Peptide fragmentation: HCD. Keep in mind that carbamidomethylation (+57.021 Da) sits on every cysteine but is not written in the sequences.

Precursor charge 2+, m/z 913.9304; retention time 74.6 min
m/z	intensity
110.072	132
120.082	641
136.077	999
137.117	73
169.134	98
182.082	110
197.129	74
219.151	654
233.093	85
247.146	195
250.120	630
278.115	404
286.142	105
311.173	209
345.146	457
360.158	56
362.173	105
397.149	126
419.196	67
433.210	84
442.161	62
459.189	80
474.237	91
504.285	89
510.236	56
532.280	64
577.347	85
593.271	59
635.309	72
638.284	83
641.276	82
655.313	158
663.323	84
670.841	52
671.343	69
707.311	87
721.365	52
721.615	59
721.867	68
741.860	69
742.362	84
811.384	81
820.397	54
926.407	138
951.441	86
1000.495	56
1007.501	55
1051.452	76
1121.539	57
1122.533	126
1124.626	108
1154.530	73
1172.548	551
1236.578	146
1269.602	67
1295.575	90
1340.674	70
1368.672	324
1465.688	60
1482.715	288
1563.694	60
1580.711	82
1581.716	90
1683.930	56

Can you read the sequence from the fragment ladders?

Precursor neutral mass is 1825.846 Da (m/z 913.9304, charge state 2+).

The y series is read from the C-terminus and starts from water plus a proton (19.018):
y1 182.082: +163.064 = Y
y2 345.146: +163.064 = Y
y3 459.189: +114.043 = N
y5 655.313: +196.124 = a gap consistent with P + V
y 1051.452: +396.139 = a gap, not read here
y 1295.575: +244.123 = a gap consistent with F + P, or L/I + M
y 1465.688: +170.113 = a gap consistent with A + V, or G + L/I
y 1580.711: +115.023 = D
Delta (MH+ - last y): 246.14 = a gap consistent with F + V

The b-ion series, read from the N-terminus, with a start of 1.007 (one proton):
b2 247.146: +246.139 = a gap consistent with F + V
b3 362.173: +115.027 = D
b4 419.196: +57.023 = G
b5 532.280: +113.084 = L/I
b6 663.323: +131.043 = M
b 1000.495: +337.172 = a gap, not read here
b 1172.548: +172.053 = a gap consistent with D + G
b 1269.602: +97.054 = P
b 1368.672: +99.070 = V
b 1482.715: +114.043 = N
Delta (MH+ - H2O - last b): 326.13 = maybe Y + Y

The complement of y 1051.452 lies 113.09 from b 663.323: L/I
The complement of y 1051.452 lies 224.09 from b 1000.495: a gap consistent with H + S

That gives <gap 246.139>DGLML<gap 224.09><gap 172.053>PVNYY; these steps do not settle the rest. L stands for leucine or isoleucine, which have the same mass.

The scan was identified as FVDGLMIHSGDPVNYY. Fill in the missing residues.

- FV: calculated 246.137, observed 246.139
- HS: calculated 224.091, observed 224.09
- GD: calculated 172.048, observed 172.053
Whole peptide: calculated 1825.835 Da, measured 1825.846.

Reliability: 0.99
Fragment annotation:
m/z 110.072: Imm-H
m/z 120.082: Imm-F
m/z 136.077: Imm-Y
m/z 169.134: internal PV-CO
m/z 182.082: y1
m/z 197.129: internal PV
m/z 219.151: a2
m/z 247.146: b2
m/z 250.120: internal NY-CO
m/z 278.115: internal NY
m/z 286.142: internal DGL
m/z 311.173: internal PVN
m/z 345.146: y2
m/z 362.173: b3
m/z 397.149: internal HSGD
m/z 419.196: b4
m/z 442.161: y3-NH3
m/z 459.189: y3
m/z 474.237: internal PVNY
m/z 504.285: a5
m/z 532.280: b5
m/z 635.309: b12++
m/z 638.284: y5-NH3
m/z 655.313: y5
m/z 663.323: b6
m/z 741.860: b14++
m/z 742.362: b14++ M+1
m/z 1000.495: b9
m/z 1051.452: y9
m/z 1154.530: b11-H2O
m/z 1172.548: b11
m/z 1269.602: b12
m/z 1295.575: y11
m/z 1340.674: a13
m/z 1368.672: b13
m/z 1465.688: y13
m/z 1482.715: b14
m/z 1563.694: y14-NH3
m/z 1580.711: y14
m/z 1581.716: y14 M+1